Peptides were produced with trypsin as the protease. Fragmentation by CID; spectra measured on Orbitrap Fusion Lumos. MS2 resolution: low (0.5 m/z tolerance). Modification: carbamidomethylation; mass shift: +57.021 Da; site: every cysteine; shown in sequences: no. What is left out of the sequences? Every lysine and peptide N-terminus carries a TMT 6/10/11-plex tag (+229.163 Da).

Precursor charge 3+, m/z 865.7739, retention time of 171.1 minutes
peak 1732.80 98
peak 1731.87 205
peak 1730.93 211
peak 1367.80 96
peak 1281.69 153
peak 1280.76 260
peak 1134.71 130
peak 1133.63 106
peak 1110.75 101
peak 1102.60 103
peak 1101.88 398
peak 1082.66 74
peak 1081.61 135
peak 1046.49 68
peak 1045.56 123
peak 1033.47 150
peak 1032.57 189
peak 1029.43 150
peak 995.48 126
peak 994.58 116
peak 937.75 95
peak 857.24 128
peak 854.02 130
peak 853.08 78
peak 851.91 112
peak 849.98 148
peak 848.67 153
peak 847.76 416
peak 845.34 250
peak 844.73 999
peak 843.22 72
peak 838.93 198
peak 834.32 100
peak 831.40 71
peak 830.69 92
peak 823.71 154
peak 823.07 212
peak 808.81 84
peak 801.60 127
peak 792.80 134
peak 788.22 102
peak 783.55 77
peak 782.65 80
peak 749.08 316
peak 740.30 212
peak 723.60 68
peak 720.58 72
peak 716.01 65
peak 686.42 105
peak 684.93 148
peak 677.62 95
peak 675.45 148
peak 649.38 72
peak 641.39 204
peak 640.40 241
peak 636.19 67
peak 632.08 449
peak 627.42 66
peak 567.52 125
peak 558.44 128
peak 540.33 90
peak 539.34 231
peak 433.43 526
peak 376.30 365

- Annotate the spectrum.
  376.30 is y1 +K; 539.34 is y2 +Y; 640.40 is y3 +T; 433.43 is y5 2+ +PQ; 994.58 is y6 +E; 1081.61 is y7 +S; 782.65 is y11 2+; 627.42 is b4; 1032.57 is b7 +LEY; 1133.63 is b8 +T; 567.52 is b8 2+; 1280.76 is b9 +F; 1367.80 is b10 +S; 801.60 is b12 2+ +M[+15.9949]S; 1730.93 is b13 +E; 1029.43 is b16 2+ +PQT; 1110.75 is b17 2+ +Y; 649.38 is y9-H2O 2+; 632.08 is b9-H2O 2+; 675.45 is b10-H2O 2+; 749.08 is b11-H2O 2+; 1101.88 is b17-H2O 2+; 540.33 is y2 13C; 1033.47 is b7 13C; 1082.66 is y7 13C; 1281.69 is b9 13C; 1731.87 is b13 13C

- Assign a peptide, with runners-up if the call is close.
  PQTALEYTFSM[+15.9949]SEPQTYK (confidence 99%)

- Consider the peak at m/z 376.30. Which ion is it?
  m/z 376.30 is y1: the last residue (K), charge 1+.

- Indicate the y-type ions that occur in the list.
  y1, y2, y3, y5, y6, y7 and y11.

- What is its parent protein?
  Sodium/potassium-transporting ATPase subunit beta-3 (Atp1b3, P97370), residues 87 to 104.